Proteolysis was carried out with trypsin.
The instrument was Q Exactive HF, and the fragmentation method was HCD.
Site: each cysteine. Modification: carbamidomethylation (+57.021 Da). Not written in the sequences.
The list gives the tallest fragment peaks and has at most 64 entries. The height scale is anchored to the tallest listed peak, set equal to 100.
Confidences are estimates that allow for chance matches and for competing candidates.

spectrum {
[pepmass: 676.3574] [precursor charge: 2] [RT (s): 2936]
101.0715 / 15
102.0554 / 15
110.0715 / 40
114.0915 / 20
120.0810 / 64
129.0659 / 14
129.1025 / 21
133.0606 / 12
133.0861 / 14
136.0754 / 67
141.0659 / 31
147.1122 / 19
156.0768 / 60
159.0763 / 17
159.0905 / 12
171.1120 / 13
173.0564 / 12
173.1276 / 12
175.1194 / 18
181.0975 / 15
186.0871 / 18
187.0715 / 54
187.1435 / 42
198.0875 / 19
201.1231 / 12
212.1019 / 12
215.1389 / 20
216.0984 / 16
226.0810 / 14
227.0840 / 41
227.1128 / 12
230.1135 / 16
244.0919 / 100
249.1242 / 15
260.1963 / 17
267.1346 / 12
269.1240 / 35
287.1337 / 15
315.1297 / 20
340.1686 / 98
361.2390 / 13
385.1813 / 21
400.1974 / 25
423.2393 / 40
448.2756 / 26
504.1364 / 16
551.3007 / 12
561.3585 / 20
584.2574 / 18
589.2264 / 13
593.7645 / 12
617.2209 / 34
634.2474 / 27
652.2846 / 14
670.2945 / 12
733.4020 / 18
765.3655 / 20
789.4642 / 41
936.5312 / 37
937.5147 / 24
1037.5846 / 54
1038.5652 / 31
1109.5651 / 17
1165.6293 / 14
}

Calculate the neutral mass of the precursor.
The expression (m/z − 1.00728) × 2 evaluates to 1350.700 Da.

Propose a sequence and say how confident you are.
ADGATFLDISTLK (99%)

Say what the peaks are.
147.11: y1
260.20: y2
361.24: y3
448.28: y4
561.36: y5
789.46: y7
936.53: y8
1037.58: y9
1165.63: y11
187.07: b2
244.09: b3
315.13: b4
129.10: y1-H2O
226.08: b3-H2O
159.08: a2
216.10: a3
287.13: a4
212.10: int GAT-H2O
230.11: int GAT
120.08: F immonium